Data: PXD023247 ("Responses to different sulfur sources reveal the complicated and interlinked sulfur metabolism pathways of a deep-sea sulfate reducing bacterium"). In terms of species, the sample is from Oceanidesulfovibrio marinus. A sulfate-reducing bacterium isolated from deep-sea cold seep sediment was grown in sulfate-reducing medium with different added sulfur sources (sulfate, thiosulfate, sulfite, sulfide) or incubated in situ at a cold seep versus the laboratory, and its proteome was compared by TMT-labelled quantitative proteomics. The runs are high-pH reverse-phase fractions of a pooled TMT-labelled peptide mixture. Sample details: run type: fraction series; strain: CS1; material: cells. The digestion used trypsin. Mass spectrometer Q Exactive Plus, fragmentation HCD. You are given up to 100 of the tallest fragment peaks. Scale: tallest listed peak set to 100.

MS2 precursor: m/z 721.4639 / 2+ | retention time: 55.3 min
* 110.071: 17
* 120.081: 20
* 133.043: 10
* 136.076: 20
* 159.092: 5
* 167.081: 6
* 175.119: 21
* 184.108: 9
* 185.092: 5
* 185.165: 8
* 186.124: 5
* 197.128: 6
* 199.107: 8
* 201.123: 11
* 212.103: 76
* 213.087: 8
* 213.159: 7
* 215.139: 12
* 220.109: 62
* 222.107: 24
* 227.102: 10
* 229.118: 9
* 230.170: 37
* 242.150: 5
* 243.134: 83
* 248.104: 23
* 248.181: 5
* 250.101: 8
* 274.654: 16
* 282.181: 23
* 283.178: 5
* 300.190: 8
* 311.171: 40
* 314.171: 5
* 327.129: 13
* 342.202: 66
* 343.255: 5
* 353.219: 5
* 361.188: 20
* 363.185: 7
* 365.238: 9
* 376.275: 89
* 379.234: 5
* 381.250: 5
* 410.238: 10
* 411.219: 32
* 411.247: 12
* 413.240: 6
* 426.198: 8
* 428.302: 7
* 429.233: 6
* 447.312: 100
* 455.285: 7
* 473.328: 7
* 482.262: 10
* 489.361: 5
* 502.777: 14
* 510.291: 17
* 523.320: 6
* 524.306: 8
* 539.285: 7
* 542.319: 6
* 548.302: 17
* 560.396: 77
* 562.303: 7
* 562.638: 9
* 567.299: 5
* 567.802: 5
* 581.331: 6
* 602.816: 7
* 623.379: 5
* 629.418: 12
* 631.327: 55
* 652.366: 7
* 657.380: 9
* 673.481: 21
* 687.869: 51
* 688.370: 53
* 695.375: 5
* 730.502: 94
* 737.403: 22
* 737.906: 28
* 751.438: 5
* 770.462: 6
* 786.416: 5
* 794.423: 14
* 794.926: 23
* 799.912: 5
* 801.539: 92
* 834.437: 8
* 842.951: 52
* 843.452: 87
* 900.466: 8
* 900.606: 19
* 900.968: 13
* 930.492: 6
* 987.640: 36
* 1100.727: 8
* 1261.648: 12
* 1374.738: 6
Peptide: LEVLSVAGLLAK(+229.16), probability 99%
Modifications: a TMT 6/10/11-plex tag on K12
Molecular formula: C64[13C]4H121N14[15N]O18
Calculated mass: 1440.9119 Da
Explained intensity: 40%
Bond coverage: 10 of 11
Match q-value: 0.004
Source protein: Ribose-phosphate pyrophosphokinase (prs, A0A6P1ZM53)
Taxon: Oceanidesulfovibrio marinus
Measured neutral mass: 1440.913 Da
Fragment ions:
447.312 y2
730.502 y5
801.539 y6
376.275 y1
243.134 b2
560.396 y3
342.202 b3
230.170 whole tag
987.640 y8
282.181 int VLS-H2O
673.481 y4
900.606 y7
215.139 a2
1100.727 y9
300.190 int VLS
524.306 b5-H2O
455.285 b4
542.319 b5
429.233 int EVLS
242.150 int AGL
751.438 b8-H2O
623.379 b6-H2O